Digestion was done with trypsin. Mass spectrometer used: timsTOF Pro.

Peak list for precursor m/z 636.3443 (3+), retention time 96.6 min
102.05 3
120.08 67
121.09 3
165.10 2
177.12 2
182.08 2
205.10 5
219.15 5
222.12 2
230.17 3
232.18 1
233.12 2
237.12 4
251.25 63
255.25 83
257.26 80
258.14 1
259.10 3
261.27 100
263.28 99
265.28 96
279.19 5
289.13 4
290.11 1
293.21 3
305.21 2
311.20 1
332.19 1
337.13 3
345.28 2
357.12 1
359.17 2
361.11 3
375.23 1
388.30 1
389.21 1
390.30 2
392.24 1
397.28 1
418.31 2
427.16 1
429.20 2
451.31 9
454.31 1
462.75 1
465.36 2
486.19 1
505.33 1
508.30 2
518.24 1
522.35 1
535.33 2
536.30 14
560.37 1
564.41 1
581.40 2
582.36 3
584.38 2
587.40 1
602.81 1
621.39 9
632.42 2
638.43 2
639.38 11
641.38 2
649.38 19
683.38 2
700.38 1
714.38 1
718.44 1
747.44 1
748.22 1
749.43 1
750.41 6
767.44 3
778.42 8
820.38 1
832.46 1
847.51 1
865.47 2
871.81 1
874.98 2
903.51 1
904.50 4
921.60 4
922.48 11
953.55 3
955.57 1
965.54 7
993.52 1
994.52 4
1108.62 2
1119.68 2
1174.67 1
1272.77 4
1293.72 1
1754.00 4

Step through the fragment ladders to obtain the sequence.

Taking the precursor at m/z 636.3443 with its charge of 3+, we get a neutral mass of 1906.011 Da.

Beginning at water plus a proton (19.018), read the y ions from the C-terminus:
y1 451.31: +432.29 = K(+304.21)
y2 582.36: +131.05 = M
y3 639.38: +57.02 = G
y4 767.44: +128.06 = Q
Last y ion to MH+: 1139.58 = a gap that this step does not resolve

Reading the b ions from the N-terminus, with a proton (1.007) as the start:
b1 392.24: +391.23 = S with the terminal +304.21
b3 536.30: +144.06 = a mass that would fit G + S
b4 649.38: +113.08 = L/I
b5 778.42: +129.04 = E
b7 922.48: +144.06 = a mass that would fit G + S
b8 993.52: +71.04 = A

Joining the ladders at b 993.52 and y 767.44: 147.07 = F

From these steps alone: (+304.21)-S[144.06]LE[144.06]AFQGMK(+304.21). I and L are not distinguished.

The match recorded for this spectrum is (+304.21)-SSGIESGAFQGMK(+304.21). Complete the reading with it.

Gap 144.06 -> SG (144.053)
Gap 144.06 -> SG (144.053)
Its calculated mass is 1906.012 Da, and the precursor gives 1906.011.

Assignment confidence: 99%
Assigned peaks: 451.31 -> y1; 582.36 -> y2; 639.38 -> y3; 767.44 -> y4; 392.24 -> b1; 536.30 -> b3; 649.38 -> b4; 778.42 -> b5; 922.48 -> b7; 993.52 -> b8; 749.43 -> y4-H2O; 750.41 -> y4-NH3; 508.30 -> a3; 621.39 -> a4; 120.08 -> imm(F); 121.09 -> imm(F) 13C